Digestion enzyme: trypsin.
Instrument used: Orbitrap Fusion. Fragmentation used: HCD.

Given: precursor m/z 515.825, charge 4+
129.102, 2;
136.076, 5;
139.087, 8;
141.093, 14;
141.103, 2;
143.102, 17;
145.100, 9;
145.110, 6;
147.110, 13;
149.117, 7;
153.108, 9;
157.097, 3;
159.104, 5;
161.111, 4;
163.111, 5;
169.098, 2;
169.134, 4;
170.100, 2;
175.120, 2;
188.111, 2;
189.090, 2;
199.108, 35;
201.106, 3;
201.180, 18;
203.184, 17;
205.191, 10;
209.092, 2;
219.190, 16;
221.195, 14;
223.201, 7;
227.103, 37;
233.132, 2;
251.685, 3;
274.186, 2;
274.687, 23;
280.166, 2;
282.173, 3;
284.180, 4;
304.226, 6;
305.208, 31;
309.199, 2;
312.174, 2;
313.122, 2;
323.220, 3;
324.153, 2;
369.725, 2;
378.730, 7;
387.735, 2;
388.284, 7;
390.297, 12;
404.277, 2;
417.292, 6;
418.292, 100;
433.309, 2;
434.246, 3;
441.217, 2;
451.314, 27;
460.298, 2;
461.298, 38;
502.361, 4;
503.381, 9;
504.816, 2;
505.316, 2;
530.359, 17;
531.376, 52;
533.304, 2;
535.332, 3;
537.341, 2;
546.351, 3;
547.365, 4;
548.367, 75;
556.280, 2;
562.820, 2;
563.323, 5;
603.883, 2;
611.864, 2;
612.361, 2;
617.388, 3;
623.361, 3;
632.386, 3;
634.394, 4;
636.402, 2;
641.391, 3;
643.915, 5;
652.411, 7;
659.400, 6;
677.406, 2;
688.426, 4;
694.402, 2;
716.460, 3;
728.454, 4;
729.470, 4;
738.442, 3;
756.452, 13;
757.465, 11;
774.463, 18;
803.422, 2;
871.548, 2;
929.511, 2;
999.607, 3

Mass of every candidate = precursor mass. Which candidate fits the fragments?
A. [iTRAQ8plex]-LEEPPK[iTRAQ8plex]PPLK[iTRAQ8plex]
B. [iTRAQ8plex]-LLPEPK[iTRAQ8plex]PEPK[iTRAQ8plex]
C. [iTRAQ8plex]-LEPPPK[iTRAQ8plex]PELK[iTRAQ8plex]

Option B.

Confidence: 0.99
Fragment annotation:
y1	451.314
y2	548.367
y2²⁺	274.687
y3	677.406
y4	774.463
y4²⁺	387.735
y5²⁺	603.883
y6²⁺	652.411
b1	418.292
b2	531.376
b4	757.465
b6²⁺	643.915
y2-H2O	530.359
y3-H2O	659.400
y4-H2O	756.452
y4-H2O²⁺	378.730
a1	390.297
a2	503.381
int(PE-CO)	199.108
int(PE-H2O)	209.092
int(PE)	227.103
int(PEP)	324.153
intact tag	305.208